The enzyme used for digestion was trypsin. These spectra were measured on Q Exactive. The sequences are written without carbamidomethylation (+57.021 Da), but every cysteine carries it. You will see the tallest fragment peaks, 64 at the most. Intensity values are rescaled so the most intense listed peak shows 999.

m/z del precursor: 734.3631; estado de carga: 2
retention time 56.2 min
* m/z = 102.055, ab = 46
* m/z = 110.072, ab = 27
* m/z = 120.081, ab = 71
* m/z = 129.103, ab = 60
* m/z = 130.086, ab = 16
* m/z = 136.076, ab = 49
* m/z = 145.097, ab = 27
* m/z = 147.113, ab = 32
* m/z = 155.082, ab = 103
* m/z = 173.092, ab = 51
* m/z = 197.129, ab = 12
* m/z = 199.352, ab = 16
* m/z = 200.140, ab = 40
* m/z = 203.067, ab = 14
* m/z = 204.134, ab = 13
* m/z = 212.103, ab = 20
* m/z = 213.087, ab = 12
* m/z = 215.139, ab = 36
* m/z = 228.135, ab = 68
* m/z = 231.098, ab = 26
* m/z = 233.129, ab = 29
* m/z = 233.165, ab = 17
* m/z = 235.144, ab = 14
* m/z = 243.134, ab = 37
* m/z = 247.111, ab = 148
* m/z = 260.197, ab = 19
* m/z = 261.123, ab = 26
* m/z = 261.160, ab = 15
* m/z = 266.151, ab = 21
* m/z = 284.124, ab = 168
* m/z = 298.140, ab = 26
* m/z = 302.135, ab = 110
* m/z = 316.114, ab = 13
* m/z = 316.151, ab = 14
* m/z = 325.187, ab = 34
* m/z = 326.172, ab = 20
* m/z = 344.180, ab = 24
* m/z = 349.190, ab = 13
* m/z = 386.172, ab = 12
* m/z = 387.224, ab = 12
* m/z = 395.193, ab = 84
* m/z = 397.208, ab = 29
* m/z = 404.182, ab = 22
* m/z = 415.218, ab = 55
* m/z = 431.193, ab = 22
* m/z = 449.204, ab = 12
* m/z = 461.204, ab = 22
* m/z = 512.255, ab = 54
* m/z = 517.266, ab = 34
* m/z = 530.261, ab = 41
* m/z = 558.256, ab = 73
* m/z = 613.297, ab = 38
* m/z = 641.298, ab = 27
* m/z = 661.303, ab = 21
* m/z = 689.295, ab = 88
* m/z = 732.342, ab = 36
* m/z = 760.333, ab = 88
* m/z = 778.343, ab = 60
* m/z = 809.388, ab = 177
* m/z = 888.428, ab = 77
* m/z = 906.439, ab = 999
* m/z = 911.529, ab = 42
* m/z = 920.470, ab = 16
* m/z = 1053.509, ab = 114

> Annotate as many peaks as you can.
147.113 is y1 +K, 349.190 is y3 +MA, 512.255 is y4 +Y, 641.298 is y5 +E, 809.388 is y7 +PA, 906.439 is y8 +P, 1053.509 is y9 +F, 173.092 is b2 +AT, 302.135 is b3 +E, 415.218 is b4 +L, 129.103 is y1-H2O, 130.086 is y1-NH3, 200.140 is y2-H2O, 888.428 is y8-H2O, 155.082 is b2-H2O, 284.124 is b3-H2O, 397.208 is b4-H2O, 145.097 is a2, 387.224 is a4, 213.087 is int TE-H2O, 215.139 is int EL-CO, 231.098 is int TE, 233.165 is int LF-CO, 243.134 is int EL, 261.160 is int LF, 266.151 is int PPA, 298.140 is int PAE, 326.172 is int TEL-H2O, 344.180 is int TEL, 395.193 is int PPAE, 461.204 is int PAEY, 558.256 is int PPAEY, 689.295 is int PPAEYM, 102.055 is immonium E, 120.081 is immonium F, 136.076 is immonium Y

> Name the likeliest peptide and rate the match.
ATELFPPAEYMAK, probability 99%